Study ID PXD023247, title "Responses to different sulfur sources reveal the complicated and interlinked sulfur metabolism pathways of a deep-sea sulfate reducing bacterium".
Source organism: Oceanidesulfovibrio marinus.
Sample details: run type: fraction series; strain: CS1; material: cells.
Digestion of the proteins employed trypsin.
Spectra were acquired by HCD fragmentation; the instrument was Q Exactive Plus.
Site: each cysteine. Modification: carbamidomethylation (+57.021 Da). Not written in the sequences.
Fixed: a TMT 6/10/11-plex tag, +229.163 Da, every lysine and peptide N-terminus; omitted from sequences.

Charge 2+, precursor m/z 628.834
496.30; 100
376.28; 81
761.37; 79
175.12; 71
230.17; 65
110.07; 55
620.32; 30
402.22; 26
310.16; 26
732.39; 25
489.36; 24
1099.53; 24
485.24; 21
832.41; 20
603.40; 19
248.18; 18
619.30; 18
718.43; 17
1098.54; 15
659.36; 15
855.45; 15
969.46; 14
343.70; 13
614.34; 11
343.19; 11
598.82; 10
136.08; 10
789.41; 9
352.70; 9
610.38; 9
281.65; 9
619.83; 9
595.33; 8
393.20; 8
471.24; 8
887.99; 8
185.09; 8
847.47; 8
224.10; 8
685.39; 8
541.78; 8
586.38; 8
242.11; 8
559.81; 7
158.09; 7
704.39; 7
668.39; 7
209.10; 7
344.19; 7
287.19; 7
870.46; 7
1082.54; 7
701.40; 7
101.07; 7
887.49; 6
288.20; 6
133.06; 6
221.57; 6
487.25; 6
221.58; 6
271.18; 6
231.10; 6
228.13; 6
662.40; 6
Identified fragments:
175.12: y1
288.20: y2
496.30: y4
855.45: y7
287.19: b1
402.22: b2
761.37: b5
832.41: b6
969.46: b7
485.24: b7^2+
541.78: b8^2+
158.09: y1-17
271.18: y2-17
619.83: precursor-18^2+
620.32: precursor-17^2+
209.10: internal-AH
110.07: immonium H
230.17: intact tag
Candidates:
  GDMLDAHLR - 99%
Modifications: only the fixed ones; Formula: C50[13C]4H90N15[15N]O16S; Monoisotopic mass: 1255.6546 Da; Share of listed intensity explained: 50%; Cleavages seen: 6 of 8; Measured neutral mass: 1255.653 Da; Stretches of unproven order: M3-D5